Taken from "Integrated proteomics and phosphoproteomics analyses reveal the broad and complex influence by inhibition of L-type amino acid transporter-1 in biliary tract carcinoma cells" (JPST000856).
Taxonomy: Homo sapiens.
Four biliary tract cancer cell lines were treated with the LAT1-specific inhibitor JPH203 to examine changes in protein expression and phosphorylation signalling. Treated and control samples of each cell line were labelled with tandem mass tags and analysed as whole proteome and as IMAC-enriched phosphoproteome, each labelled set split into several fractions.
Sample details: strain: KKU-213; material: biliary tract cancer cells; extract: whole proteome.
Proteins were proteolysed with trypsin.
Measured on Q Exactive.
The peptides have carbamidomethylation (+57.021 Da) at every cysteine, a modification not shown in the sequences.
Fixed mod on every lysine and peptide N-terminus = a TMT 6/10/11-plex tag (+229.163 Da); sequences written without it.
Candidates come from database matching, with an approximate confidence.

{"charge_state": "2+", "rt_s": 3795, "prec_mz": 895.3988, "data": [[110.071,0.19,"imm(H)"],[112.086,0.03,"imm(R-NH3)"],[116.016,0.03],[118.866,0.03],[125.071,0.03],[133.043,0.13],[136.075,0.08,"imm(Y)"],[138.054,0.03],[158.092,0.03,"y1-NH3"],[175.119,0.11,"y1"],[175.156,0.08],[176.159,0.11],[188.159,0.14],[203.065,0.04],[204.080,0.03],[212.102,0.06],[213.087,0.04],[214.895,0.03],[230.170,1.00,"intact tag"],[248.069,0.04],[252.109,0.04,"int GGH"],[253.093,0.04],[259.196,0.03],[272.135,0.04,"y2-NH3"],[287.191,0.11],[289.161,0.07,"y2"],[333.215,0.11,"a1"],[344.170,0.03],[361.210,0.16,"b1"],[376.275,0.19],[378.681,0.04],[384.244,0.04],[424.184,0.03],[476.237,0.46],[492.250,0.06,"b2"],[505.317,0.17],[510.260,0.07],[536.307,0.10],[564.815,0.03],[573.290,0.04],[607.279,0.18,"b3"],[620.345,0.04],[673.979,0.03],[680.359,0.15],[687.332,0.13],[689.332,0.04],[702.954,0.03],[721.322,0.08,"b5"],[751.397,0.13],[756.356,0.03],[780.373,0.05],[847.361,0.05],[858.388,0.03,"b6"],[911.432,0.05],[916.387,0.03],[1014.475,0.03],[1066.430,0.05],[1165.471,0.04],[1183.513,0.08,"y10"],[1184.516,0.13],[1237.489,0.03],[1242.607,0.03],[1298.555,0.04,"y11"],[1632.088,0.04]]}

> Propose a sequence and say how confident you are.
  MMN(deam)GGHYTYSENR | 0.99